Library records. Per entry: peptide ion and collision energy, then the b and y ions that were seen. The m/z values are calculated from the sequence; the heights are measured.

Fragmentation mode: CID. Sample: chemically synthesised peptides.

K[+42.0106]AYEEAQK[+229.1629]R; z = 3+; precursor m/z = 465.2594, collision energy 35
242.150 = 70 (b2)
330.721 = 10 (y3++)
366.240 = 80 (y4++)
405.213 = 40 (b3)
430.761 = 80 (y5++)
495.283 = 140 (y6++)
534.256 = 10 (b4)
576.814 = 999 (y7++)
612.333 = 220 (y8++)
663.298 = 10 (b5)

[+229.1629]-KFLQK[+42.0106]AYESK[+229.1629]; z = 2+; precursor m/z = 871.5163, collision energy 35
358.265 = 10 (b1)
376.276 = 380 (y1)
413.729 = 10 (y5++)
458.795 = 60 (b5++)
463.308 = 649 (y2)
494.313 = 30 (b6++)
505.334 = 190 (b2)
562.811 = 50 (y7++)
575.845 = 30 (b7++)
592.350 = 280 (y3)
618.418 = 240 (b3)
619.353 = 80 (y8++)
640.366 = 10 (b8++)
683.882 = 999 (b9++)
692.887 = 30 (y9++)
746.476 = 330 (b4)
755.414 = 450 (y4)
826.451 = 639 (y5)
916.582 = 360 (b5)
987.619 = 330 (b6)
996.556 = 350 (y6)
1124.615 = 230 (y7)
1150.682 = 230 (b7)
1237.699 = 290 (y8)
1279.725 = 480 (b8)
1366.757 = 130 (b9)
1384.767 = 110 (y9)

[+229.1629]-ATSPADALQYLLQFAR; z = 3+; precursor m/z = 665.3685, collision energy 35
246.156 = 147 (y2)
301.207 = 13 (b1)
317.687 = 40 (y5++)
374.229 = 27 (y6++)
393.224 = 719 (y3)
402.255 = 40 (b2)
455.761 = 53 (y7++)
489.287 = 160 (b3)
519.790 = 120 (y8++)
521.283 = 706 (y4)
576.332 = 107 (y9++)
586.340 = 160 (b4)
611.851 = 173 (y10++)
634.367 = 546 (y5)
657.377 = 413 (b5)
704.883 = 80 (y12++)
747.451 = 280 (y6)
753.409 = 93 (y13++)
772.404 = 93 (b6)
796.925 = 27 (y14++)
843.441 = 240 (b7)
910.515 = 999 (y7)
956.525 = 93 (b8)
1038.573 = 120 (y8)
1084.584 = 133 (b9)
1247.647 = 13 (b10)

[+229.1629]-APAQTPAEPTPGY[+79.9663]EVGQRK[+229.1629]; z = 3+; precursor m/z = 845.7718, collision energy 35
301.207 = 170 (b1)
330.721 = 20 (y3++)
359.232 = 60 (y4++)
376.276 = 90 (y1)
398.260 = 50 (b2)
408.766 = 110 (y5++)
469.297 = 70 (b3)
473.288 = 30 (y6++)
532.377 = 20 (y2)
594.802 = 20 (y7++)
597.356 = 220 (b4)
623.313 = 170 (y8++)
660.435 = 20 (y3)
671.840 = 420 (y9++)
698.403 = 430 (b5)
717.457 = 60 (y4)
722.363 = 300 (y10++)
770.890 = 999 (y11++)
795.456 = 30 (b6)
816.525 = 40 (y5)
866.493 = 120 (b7)
870.930 = 350 (y13++)
919.456 = 500 (y14++)
945.568 = 30 (y6)
969.980 = 80 (y15++)
995.536 = 729 (b8)
1069.528 = 320 (y17++)
1080.520 = 80 (b18++)
1092.589 = 10 (b9)
1118.054 = 519 (y18++)
1188.598 = 30 (y7)
1193.636 = 160 (b10)
1245.619 = 50 (y8)
1342.672 = 110 (y9)
1443.719 = 30 (y10)
1540.772 = 80 (y11)
1719.783 = 10 (b14)
1740.852 = 10 (y13)
1837.905 = 10 (y14)

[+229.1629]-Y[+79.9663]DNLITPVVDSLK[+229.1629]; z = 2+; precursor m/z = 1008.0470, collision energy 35
376.276 = 360 (y1)
445.281 = 30 (y6++)
473.200 = 110 (b1)
489.360 = 70 (y2)
493.808 = 10 (y7++)
576.392 = 629 (y3)
588.227 = 500 (b2)
600.874 = 30 (y9++)
691.419 = 160 (y4)
702.270 = 120 (b3)
714.437 = 40 (y11++)
771.951 = 50 (y12++)
790.487 = 170 (y5)
815.354 = 290 (b4)
889.556 = 40 (y6)
928.438 = 679 (b5)
986.608 = 999 (y7)
1029.486 = 130 (b6)
1087.656 = 509 (y8)
1126.538 = 30 (b7)
1200.740 = 170 (y9)
1225.607 = 120 (b8)
1313.824 = 40 (y10)
1324.675 = 150 (b9)
1427.867 = 350 (y11)
1439.702 = 450 (b10)
1526.734 = 30 (b11)
1542.894 = 70 (y12)
1639.818 = 90 (b12)

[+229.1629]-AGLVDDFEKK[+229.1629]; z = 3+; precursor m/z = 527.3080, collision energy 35
252.689 = 200 (y2++)
301.207 = 30 (b1)
317.210 = 50 (y3++)
358.229 = 20 (b2)
376.276 = 859 (y1)
390.744 = 959 (y4++)
448.258 = 999 (y5++)
471.313 = 190 (b3)
504.371 = 619 (y2)
505.771 = 270 (y6++)
555.306 = 10 (y7++)
570.381 = 180 (b4)
602.824 = 10 (b9++)
611.848 = 170 (y8++)
633.413 = 250 (y3)
640.358 = 40 (y9++)
685.408 = 759 (b5)
780.482 = 30 (y4)
800.435 = 819 (b6)
895.509 = 20 (y5)
947.504 = 130 (b7)
1010.536 = 20 (y6)
1076.546 = 200 (b8)

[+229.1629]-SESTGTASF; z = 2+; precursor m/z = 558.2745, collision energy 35
166.086 = 114 (y1)
253.118 = 542 (y2)
324.155 = 86 (y3)
425.203 = 114 (y4)
446.245 = 86 (b2)
482.225 = 57 (y5)
533.277 = 143 (b3)
583.272 = 57 (y6)
634.325 = 86 (b4)
670.304 = 29 (y7)
691.346 = 57 (b5)
792.394 = 257 (b6)
863.431 = 999 (b7)
950.463 = 285 (b8)

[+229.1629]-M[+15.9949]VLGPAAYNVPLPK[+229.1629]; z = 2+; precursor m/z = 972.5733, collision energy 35
376.276 = 60 (y1)
377.206 = 60 (b1)
473.328 = 869 (y2)
476.274 = 90 (b2)
586.413 = 30 (y3)
589.358 = 170 (b3)
646.380 = 130 (b4)
683.465 = 999 (y4)
782.534 = 100 (y5)
784.474 = 10 (y13++)
814.469 = 80 (b6)
885.507 = 140 (b7)
896.577 = 110 (y6)
1048.570 = 90 (b8)
1059.640 = 140 (y7)
1130.677 = 90 (y8)
1162.613 = 140 (b9)
1201.714 = 10 (y9)
1261.681 = 619 (b10)
1298.767 = 200 (y10)
1355.788 = 280 (y11)
1468.873 = 100 (y12)
1471.818 = 320 (b12)
1567.941 = 60 (y13)
1568.871 = 40 (b13)

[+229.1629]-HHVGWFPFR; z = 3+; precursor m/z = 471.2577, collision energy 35
175.119 = 50 (y1)
210.124 = 20 (y3++)
252.648 = 589 (b2++)
283.658 = 20 (y4++)
302.182 = 619 (b3++)
322.187 = 40 (y2)
330.693 = 260 (b4++)
367.229 = 500 (b1)
376.698 = 80 (y5++)
405.208 = 10 (y6++)
419.240 = 430 (y3)
423.732 = 250 (b5++)
454.742 = 100 (y7++)
497.266 = 240 (b6++)
504.288 = 919 (b2)
523.272 = 160 (y8++)
545.793 = 110 (b7++)
566.309 = 350 (y4)
603.356 = 50 (b3)
619.327 = 60 (b8++)
660.378 = 50 (b4)
752.388 = 200 (y5)
809.409 = 999 (y6)
846.457 = 10 (b5)
908.478 = 90 (y7)

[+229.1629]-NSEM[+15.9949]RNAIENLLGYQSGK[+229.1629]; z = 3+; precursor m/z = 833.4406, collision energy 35
376.276 = 333 (y1)
433.297 = 333 (y2)
520.329 = 333 (y3)
560.288 = 111 (b3)
645.819 = 222 (b9++)
648.388 = 222 (y4)
669.367 = 444 (y10++)
702.841 = 222 (b10++)
707.323 = 222 (b4)
759.383 = 555 (b11++)
811.451 = 222 (y5)
815.925 = 777 (b12++)
818.449 = 888 (y13++)
844.435 = 222 (b13++)
863.424 = 111 (b5)
868.473 = 666 (y6)
925.967 = 333 (b14++)
970.017 = 222 (y15++)
981.557 = 333 (y7)
989.996 = 111 (b15++)
1033.512 = 222 (b16++)
1034.538 = 333 (y16++)
1062.023 = 111 (b17++)
1078.054 = 999 (y17++)
1161.588 = 333 (b8)
1208.684 = 222 (y9)

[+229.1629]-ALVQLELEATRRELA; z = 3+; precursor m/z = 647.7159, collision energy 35
301.207 = 146 (b1)
373.219 = 73 (y6++)
408.738 = 268 (y7++)
414.291 = 268 (b2)
473.259 = 49 (y8++)
488.283 = 122 (y4)
513.360 = 463 (b3)
529.801 = 999 (y9++)
594.323 = 171 (y10++)
641.418 = 439 (b4)
714.894 = 73 (y12++)
727.432 = 97 (b11++)
745.432 = 49 (y6)
754.502 = 219 (b5)
764.428 = 219 (y13++)
805.483 = 24 (b12++)
816.469 = 73 (y7)
820.970 = 341 (y14++)
870.004 = 73 (b13++)
883.545 = 682 (b6)
926.546 = 24 (b14++)
996.629 = 73 (b7)
1058.595 = 24 (y9)
1125.672 = 97 (b8)

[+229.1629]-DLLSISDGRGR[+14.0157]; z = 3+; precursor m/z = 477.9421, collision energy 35
189.135 = 50 (y1)
201.632 = 10 (y3++)
230.143 = 999 (y4++)
246.156 = 100 (y2)
287.656 = 30 (y5++)
331.172 = 40 (y6++)
345.197 = 80 (b1)
387.714 = 30 (y7++)
431.230 = 40 (y8++)
458.281 = 150 (b2)
459.279 = 180 (y4)
487.773 = 30 (y9++)
544.315 = 110 (y10++)
571.365 = 110 (b3)
574.306 = 40 (y5)
593.835 = 50 (b9++)
622.346 = 90 (b10++)
658.397 = 170 (b4)
661.338 = 10 (y6)
771.481 = 40 (b5)
774.422 = 20 (y7)
858.513 = 10 (b6)
973.540 = 310 (b7)
974.538 = 150 (y9)

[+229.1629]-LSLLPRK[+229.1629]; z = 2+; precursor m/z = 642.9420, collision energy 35
343.254 = 70 (b1)
376.276 = 120 (y1)
430.286 = 140 (b2)
455.308 = 20 (b6++)
471.819 = 20 (y6++)
543.370 = 999 (b3)
656.454 = 110 (b4)
742.514 = 40 (y4)
855.598 = 40 (y5)
909.608 = 50 (b6)
942.630 = 130 (y6)